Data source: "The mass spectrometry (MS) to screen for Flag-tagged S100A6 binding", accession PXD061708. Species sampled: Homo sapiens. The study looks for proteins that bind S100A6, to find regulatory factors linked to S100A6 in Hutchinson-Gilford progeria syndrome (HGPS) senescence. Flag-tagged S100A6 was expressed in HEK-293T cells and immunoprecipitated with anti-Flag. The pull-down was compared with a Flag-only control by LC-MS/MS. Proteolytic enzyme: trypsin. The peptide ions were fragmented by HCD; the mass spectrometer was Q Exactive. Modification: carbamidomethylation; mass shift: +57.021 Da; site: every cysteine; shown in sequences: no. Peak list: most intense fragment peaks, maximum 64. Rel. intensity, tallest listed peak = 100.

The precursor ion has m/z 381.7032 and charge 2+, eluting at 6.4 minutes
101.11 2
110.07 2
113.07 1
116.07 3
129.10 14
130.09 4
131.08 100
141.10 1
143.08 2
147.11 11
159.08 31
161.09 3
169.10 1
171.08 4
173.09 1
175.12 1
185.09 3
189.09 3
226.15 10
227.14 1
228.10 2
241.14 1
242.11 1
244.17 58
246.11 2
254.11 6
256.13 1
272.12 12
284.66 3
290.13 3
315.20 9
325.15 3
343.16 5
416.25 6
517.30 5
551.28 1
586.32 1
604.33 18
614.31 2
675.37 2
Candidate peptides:
  SASTTAPK, high, 99%
Mods: none
Calculated mass: 761.3919 Da
Bonds covered: 7 of 7
From protein: WD repeat-containing protein 11 (WDR11, Q9BZH6)
Position in protein: 944-951
Ion assignments: 131.08 a2, 244.17 y2, 159.08 b2, 604.33 y6, 129.10 y1-H2O, 272.12 internal-STT-H2O, 147.11 y1, 226.15 y2-H2O, 315.20 y3, 416.25 y4, 517.30 y5, 130.09 y1-NH3, 171.08 internal-ST-H2O, 161.09 internal-ST-CO, 290.13 internal-STT, 189.09 internal-ST, 246.11 b3, 675.37 y7, 228.10 b3-H2O, 101.11 Imm-K, 169.10 internal-AP, 586.32 y6-H2O, 141.10 internal-AP-CO, 227.14 y2-NH3, 173.09 internal-TA